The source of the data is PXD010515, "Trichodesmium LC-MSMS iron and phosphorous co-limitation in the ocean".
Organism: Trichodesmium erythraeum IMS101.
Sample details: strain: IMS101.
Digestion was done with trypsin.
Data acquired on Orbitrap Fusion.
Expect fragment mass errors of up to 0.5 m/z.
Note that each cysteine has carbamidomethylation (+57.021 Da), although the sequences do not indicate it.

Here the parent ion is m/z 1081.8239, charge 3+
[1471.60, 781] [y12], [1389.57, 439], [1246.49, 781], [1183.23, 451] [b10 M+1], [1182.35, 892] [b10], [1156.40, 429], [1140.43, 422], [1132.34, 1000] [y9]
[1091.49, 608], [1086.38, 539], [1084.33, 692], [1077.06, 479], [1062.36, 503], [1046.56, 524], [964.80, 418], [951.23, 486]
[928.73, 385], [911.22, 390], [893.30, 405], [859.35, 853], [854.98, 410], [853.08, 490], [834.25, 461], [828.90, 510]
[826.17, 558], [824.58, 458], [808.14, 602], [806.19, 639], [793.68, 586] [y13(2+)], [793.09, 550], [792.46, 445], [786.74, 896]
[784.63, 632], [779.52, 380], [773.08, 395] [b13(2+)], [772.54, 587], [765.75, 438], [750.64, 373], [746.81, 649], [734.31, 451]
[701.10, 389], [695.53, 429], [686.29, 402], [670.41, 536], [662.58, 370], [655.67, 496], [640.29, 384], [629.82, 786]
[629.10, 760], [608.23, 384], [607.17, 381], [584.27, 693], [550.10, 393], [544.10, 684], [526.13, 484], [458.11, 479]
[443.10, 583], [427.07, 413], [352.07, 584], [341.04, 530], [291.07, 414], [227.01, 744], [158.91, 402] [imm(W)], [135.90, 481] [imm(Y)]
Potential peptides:
- YAEQTM[Oxidation]DDIVEAYINPELPSEEWELDK - uncertain, 60%